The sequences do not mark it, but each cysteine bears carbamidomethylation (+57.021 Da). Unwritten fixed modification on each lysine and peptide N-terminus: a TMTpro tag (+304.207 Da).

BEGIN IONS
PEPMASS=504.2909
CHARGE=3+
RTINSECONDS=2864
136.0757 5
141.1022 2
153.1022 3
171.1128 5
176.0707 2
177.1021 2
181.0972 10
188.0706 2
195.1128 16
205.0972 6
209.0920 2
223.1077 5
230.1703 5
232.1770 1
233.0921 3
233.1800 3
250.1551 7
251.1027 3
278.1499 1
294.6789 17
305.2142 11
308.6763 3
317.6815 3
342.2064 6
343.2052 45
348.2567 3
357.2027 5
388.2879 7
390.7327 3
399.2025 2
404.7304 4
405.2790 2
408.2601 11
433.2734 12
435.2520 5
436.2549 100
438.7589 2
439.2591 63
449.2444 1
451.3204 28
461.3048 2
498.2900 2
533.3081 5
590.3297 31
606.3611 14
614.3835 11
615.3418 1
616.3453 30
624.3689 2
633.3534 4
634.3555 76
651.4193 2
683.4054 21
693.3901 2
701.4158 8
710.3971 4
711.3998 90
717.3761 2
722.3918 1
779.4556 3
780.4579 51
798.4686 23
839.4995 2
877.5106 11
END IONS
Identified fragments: none made
Peptide candidates: unassigned
Neutral mass: 1509.851 Da

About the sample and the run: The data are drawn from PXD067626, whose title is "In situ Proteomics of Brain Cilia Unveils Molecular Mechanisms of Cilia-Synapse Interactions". The origin of the sample is Mus musculus. Sample conditions: extract: streptavidin-enriched biotinylated proteins; fraction: fraction 9. The proteins underwent trypsin digestion. Fragmentation by HCD.